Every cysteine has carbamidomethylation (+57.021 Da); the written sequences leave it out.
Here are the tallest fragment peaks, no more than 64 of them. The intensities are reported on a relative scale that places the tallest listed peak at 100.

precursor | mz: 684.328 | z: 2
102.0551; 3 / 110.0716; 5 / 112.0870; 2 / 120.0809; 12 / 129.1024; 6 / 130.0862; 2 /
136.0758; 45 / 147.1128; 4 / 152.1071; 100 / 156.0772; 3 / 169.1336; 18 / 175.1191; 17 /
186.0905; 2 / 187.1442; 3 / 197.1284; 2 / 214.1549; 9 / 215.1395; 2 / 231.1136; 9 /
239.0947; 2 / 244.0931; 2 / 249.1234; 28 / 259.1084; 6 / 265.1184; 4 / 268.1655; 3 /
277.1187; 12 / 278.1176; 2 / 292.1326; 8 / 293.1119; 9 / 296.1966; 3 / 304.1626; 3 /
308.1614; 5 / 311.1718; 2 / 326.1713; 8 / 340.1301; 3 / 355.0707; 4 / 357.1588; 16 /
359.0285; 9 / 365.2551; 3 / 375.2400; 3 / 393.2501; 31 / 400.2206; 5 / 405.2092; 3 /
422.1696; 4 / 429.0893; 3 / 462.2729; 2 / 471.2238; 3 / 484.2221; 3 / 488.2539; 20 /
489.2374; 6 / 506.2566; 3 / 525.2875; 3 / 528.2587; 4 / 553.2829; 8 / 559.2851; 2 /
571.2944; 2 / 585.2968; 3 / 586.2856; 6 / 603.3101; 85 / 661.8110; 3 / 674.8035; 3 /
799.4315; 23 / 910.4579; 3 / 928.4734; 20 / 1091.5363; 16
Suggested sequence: EFYEK(cr)PTTER (confident, 99%)
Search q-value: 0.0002
Precursor neutral mass: 1366.641 Da
Assigned peaks:
y1	175.1191
y2	304.1626
y3	405.2092
y4	506.2566
y5	603.3101
y6	799.4315
y6++	400.2206
y7	928.4734
y8	1091.5363
b2	277.1187
y5-H2O	585.2968
y5-NH3	586.2856
y7-H2O	910.4579
b2-H2O	259.1084
b3-H2O	422.1696
a1	102.0551
a2	249.1234
int. YE-CO	265.1184
int. YE	293.1119
int. EK(cr)-H2O	308.1614
int. EK(cr)	326.1713
int. YEK(cr)-H2O	471.2238
int. YEK(cr)	489.2374
immonium R-NH3	112.0870
immonium F	120.0809
immonium Y	136.0758

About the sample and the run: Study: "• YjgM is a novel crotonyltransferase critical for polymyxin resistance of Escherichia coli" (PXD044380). The analysed material came from Escherichia coli. Recorded for this sample: material: whole-cell protein; genotype: wild type; extract: crotonyl-lysine peptide enrichment. Enzyme used for proteolysis: trypsin. Which instrument and fragmentation? Q Exactive and HCD.